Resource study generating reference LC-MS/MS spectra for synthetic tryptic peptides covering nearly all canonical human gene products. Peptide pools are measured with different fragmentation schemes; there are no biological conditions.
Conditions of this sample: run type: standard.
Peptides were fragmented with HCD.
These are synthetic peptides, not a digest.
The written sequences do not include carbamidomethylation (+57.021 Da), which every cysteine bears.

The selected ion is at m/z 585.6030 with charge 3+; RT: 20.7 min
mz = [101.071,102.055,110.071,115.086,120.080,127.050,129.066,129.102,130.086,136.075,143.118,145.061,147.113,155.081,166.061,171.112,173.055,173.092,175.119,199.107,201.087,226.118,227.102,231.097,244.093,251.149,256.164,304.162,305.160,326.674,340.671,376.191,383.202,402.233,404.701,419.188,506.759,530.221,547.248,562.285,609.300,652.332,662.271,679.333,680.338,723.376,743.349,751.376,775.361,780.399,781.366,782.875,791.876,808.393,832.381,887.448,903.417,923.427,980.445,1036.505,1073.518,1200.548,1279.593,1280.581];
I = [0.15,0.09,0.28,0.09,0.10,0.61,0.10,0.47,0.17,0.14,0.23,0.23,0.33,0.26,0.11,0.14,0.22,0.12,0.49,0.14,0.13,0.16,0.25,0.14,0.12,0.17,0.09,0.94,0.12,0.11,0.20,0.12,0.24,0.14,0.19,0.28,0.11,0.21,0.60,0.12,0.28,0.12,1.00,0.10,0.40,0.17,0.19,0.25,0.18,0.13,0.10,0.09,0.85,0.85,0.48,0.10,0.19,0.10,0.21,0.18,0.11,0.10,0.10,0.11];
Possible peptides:
* GDPERPEAAGLDQDER, probability 0.99
Mods: none; Formula: C70H111N23O30; Calculated monoisotopic mass: 1753.7867 Da; Error: +0.3 ppm; Cleavages seen: 11 of 15; Neutral mass: 1753.787 Da; Stretches of unproven order: G1-D2, E4-R5, P6-A8
Peak assignments:
mz,ion
101.07,Imm-Q
102.06,Imm-E
129.07,internal-AG
143.12,internal-GL-CO
145.06,a2
171.11,internal-GL
173.06,b2
173.09,internal-EA-CO
175.12,y1
199.11,internal-PE-CO
201.09,internal-EA
227.10,internal-PE
244.09,internal-DQ
304.16,y2
383.20,internal-PER
419.19,y3
530.22,y4-NH3
547.25,y4
609.30,internal-PERPE
662.27,y5
680.34,internal-PERPEA
743.35,y13 2+
775.36,y6
782.88,y14-H2O 2+
791.88,y14 2+
832.38,y7
903.42,y8
923.43,b9
980.45,b10
1200.55,y11